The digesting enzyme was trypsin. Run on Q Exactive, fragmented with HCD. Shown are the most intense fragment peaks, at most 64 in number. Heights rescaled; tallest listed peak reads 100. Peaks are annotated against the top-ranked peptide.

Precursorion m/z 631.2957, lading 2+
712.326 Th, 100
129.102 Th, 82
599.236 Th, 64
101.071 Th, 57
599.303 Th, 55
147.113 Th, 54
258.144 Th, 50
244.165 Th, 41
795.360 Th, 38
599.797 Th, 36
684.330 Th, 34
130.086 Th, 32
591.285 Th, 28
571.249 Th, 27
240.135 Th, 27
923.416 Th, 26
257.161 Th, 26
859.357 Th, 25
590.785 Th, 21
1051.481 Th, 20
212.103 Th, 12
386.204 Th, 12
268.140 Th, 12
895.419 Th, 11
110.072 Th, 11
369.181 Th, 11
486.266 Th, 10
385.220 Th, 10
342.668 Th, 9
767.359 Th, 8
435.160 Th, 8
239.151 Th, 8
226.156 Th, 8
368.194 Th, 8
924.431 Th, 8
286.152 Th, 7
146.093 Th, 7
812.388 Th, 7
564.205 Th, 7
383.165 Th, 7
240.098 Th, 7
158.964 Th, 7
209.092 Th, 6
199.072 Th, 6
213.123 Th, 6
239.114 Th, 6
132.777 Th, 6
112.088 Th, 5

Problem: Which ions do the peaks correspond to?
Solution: [(147.113, "y1 +K"), (268.140, "b2 +(pyro)-QR"), (383.165, "b3 +D"), (599.236, "b5 +SE"), (712.326, "b6 +I"), (859.357, "b7 +M(ox)"), (129.102, "y1-H2O"), (130.086, "y1-NH3"), (257.161, "y2-H2O"), (258.144, "y2-NH3"), (385.220, "y3-H2O"), (386.204, "y3-NH3"), (486.266, "y4-CH4SO"), (795.360, "b7-CH4SO"), (923.416, "b8-CH4SO"), (1051.481, "b9-CH4SO"), (571.249, "a5"), (684.330, "a6"), (101.071, "Q immonium"), (112.088, "R-NH3 immonium")]

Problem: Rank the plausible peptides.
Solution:
1) (pyro)-QRDSEIM(ox)QQK - 99%